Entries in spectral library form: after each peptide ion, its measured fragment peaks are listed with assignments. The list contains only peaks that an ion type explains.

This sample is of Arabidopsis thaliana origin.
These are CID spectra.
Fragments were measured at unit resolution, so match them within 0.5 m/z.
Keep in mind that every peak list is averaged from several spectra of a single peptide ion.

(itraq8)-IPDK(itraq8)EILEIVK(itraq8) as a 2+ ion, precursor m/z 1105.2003
MZ 418.4 INT 459 <b1>,
MZ 451.3 INT 409 <y1>,
MZ 550.5 INT 135 <y2>,
MZ 630.4 INT 307 <b3>,
MZ 663.4 INT 155 <y3>,
MZ 774.1 INT 268 <b8²⁺>,
MZ 830.7 INT 257 <b9²⁺>,
MZ 887.8 INT 195 <y10-H2O²⁺ or y5-H2O>,
MZ 1304.9 INT 115 <b6>,
MZ 1417.8 INT 107 <b7>,
MZ 1418.9 INT 96 <b7 isotope>,
MZ 1580.2 INT 385 <y8>,
MZ 1581.1 INT 256 <y8 isotope>,
MZ 1759.1 INT 458 <b10>,
MZ 1760.1 INT 347 <b10 isotope>,
MZ 1792.2 INT 999 <y10>,
MZ 1793.2 INT 632 <y10 isotope>
Conf.: high